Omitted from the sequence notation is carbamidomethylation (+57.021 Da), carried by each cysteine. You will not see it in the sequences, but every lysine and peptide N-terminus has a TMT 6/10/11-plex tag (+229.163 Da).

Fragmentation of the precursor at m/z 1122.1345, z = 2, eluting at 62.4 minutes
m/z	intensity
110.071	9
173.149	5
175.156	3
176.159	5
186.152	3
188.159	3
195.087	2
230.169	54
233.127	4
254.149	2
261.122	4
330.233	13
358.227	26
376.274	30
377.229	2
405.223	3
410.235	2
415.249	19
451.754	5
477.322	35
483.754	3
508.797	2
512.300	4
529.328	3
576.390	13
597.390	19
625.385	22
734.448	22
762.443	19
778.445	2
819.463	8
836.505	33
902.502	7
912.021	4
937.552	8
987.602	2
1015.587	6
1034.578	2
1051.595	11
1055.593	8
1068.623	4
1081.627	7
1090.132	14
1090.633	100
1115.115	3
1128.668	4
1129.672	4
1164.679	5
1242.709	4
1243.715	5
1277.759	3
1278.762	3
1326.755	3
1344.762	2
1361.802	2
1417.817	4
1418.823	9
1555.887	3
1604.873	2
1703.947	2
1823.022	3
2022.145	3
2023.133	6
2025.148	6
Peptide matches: {"QGPLHGM[Oxidation]LINTPYVTK": "firm, 99%"}
Molecular formula: C96[13C]8H169N23[15N]2O27S; Precursor mass error: -0.2 ppm; Intensity explained: 66%; Protein match: Acetyl-CoA carboxylase 1 (Acaca, Q5SWU9); Position in protein: 1564-1579; Organism: Mus musculus
Matched peaks: 110.071: imm(H) | 195.087: int HG | 230.169: whole tag | 233.127: int PY-CO | 261.122: int PY | 330.233: a1 | 358.227: b1 | 376.274: y1 | 405.223: int GPLH | 415.249: b2 | 477.322: y2 | 512.300: b3 | 576.390: y3 | 597.390: a4 | 625.385: b4 | 734.448: a5 | 762.443: b5 | 819.463: b6 | 836.505: y5 | 902.502: b7-CH4SO | 937.552: y6 | 1015.587: b8-CH4SO | 1051.595: y7 | 1090.132: parent-CH4SO++ | 1128.668: b9-CH4SO | 1129.672: b9-CH4SO M+1 | 1164.679: y8 | 1242.709: b10-CH4SO | 1243.715: b10-CH4SO M+1 | 1277.759: y9 | 1278.762: y9 M+1 | 1417.817: y11-CH4SO

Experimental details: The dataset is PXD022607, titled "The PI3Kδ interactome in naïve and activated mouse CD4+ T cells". Sample source (organism): Mus musculus. Recorded for this sample: material: CD4+ T cell blasts; extract: streptavidin affinity purification; mixed: p110δ-AviTag vs control pull-down, unstimulated vs TCR-stimulated. The digest was prepared with trypsin. Spectra were acquired by HCD fragmentation; the instrument was Q Exactive Plus.